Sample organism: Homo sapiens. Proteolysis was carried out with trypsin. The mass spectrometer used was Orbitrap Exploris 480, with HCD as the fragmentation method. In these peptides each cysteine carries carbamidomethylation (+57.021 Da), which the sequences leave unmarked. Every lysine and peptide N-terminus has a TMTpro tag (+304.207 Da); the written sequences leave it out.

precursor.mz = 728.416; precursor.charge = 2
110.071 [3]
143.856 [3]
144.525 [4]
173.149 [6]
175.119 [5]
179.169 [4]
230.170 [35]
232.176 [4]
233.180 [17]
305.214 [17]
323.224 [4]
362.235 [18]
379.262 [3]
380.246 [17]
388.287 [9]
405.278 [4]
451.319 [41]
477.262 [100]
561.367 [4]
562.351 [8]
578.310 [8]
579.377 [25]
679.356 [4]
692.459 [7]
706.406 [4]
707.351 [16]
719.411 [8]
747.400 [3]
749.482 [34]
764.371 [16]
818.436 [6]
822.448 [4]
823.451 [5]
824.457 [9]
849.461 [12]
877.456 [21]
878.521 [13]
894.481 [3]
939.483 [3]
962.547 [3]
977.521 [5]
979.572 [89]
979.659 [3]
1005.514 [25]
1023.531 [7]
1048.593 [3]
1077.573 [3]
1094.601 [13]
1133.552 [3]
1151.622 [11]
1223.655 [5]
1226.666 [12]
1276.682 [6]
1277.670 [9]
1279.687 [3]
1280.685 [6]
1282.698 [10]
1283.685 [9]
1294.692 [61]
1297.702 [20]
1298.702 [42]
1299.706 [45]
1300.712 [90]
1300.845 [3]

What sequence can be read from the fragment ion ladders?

The neutral mass of the precursor (m/z 728.416, 2+) is 1454.817 Da.

y series read C-terminus first; origin at water plus a proton (19.018):
y1 451.319: +432.301 = K(+304.21)
y2 579.377: +128.058 = Q
y3 692.459: +113.082 = L/I
y4 749.482: +57.023 = G
y5 878.521: +129.039 = E
y6 979.572: +101.051 = T
y7 1094.601: +115.029 = maybe D
Remainder from the last y ion to MH+: 361.22 = G with the terminal +304.21

b ions, from the N-terminus, starting at a proton (1.007):
b1 362.235: +361.228 = G with the terminal +304.21
b2 477.262: +115.027 = maybe D
b3 578.310: +101.048 = T
b4 707.351: +129.041 = E
b5 764.371: +57.020 = G
b6 877.456: +113.085 = L/I
b7 1005.514: +128.058 = Q
Taking water and the last b ion from MH+ leaves 432.30 = K(+304.21)

Partial sequence: G<gap 115.027>TEGLQK. Each L may be isoleucine.

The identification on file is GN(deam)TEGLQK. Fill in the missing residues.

N(deam) weighs 115.027, for the gap of 115.027.
The peptide's calculated mass is 1454.823 Da.

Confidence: confident, 99%
Fragment ions: 451.319: y1 | 579.377: y2 | 692.459: y3 | 749.482: y4 | 878.521: y5 | 979.572: y6 | 1094.601: y7 | 362.235: b1 | 477.262: b2 | 578.310: b3 | 707.351: b4 | 764.371: b5 | 877.456: b6 | 1005.514: b7 | 561.367: y2-18 | 562.351: y2-17 | 962.547: y6-17 | 1077.573: y7-17 | 679.356: a4 | 849.461: a6 | 977.521: a7 | 719.411: precursor-18^2+ | 305.214: cleaved tag